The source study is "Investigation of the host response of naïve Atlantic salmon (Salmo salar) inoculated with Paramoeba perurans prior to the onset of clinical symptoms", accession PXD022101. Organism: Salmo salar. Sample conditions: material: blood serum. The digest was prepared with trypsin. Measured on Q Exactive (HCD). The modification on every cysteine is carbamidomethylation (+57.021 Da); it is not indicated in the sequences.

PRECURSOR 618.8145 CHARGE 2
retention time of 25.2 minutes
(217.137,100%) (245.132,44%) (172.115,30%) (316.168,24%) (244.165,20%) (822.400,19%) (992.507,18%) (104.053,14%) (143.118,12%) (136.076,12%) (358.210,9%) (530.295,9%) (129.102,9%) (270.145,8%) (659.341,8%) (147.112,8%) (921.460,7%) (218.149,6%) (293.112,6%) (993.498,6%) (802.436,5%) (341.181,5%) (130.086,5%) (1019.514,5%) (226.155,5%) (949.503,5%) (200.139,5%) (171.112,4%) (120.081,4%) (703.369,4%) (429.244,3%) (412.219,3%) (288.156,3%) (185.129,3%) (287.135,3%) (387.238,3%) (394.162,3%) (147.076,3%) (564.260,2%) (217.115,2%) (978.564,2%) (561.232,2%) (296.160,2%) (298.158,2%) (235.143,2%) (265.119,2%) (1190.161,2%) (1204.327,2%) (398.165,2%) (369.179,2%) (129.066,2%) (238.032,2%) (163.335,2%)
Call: MIAVYETANPK - probable, 90%
Modifications: none
Chemical formula: C55H89N13O17S
Calculated mass: 1235.6220 Da
Share of listed intensity explained: 76%
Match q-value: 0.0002
Neutral mass: 1235.614 Da
Peak identities: 217.137 (a2), 245.132 (b2), 316.168 (b3), 244.165 (y2), 822.400 (y7), 992.507 (y9), 104.053 (imm. M), 143.118 (int(AV-CO)), 136.076 (imm. Y), 358.210 (y3), 530.295 (y5), 129.102 (y1-H2O), 659.341 (y6), 147.112 (y1), 921.460 (y8), 293.112 (int(YE)), 341.181 (y3-NH3), 130.086 (y1-NH3), 226.155 (y2-H2O), 171.112 (int(AV)), 429.244 (y4), 412.219 (y4-NH3), 185.129 (int(IA)), 287.135 (int(TAN)), 394.162 (int(YET)), 298.158 (b3-H2O), 265.119 (int(YE-CO))
Probably co-isolated: SSLFVDRVDAK, charge 2, m/z 618.83; its peaks: 218.149 (y2), 288.156 (b3), 703.369 (y6), 802.436 (y7), 1019.514 (b9)